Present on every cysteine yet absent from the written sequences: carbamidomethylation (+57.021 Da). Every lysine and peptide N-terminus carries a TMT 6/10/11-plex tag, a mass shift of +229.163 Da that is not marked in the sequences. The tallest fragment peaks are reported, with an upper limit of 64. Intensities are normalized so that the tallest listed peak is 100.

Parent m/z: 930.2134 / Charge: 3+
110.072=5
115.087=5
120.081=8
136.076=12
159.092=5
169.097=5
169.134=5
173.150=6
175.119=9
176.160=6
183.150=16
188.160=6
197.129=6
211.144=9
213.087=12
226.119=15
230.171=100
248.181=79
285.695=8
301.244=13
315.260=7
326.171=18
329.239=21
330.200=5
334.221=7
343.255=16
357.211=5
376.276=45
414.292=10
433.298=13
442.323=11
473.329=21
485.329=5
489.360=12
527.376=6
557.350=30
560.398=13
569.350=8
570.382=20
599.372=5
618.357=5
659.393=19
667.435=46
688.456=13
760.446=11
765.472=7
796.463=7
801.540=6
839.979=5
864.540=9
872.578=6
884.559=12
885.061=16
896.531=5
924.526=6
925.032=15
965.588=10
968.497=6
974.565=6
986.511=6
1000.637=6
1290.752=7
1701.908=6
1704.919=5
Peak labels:
230.171: intact tag
667.435: y4
376.276: y1
473.329: y2
570.382: y3
326.171: int(EPV)
343.255: b1
965.588: b7
864.540: b6
569.350: b3
285.695: y3++
1290.752: b10
765.472: b5
334.221: y4++
315.260: a1
Call: LPEPVVTPVEPQPAPDLLPPPK - 90%
Modified residues: only the fixed ones
Elemental formula: C126[13C]8H216N26[15N]2O35
Monoisotopic mass: 2787.6192 Da
Bond coverage: 10 of 21
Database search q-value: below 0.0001
Order taken from the database: P2-E3, P4-V5, P8-E10, P11-L18
Likely interfering peptide: ALANNADSLVNGAANAVYSKFPYTTSTPGNNFASTPEGK, charge 5, m/z 930.28; its peaks: b2 414.292, y2 433.298, b3 485.329, b4 599.372, y4 659.393, y5 760.446, b8 986.511

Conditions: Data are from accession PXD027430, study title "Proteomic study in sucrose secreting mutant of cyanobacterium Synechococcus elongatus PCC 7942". Species sampled: Synechococcus elongatus PCC 7942 = FACHB-805. Sample details: strain: PCC 7942. The proteins underwent trypsin digestion. Analysis was carried out on Q Exactive HF.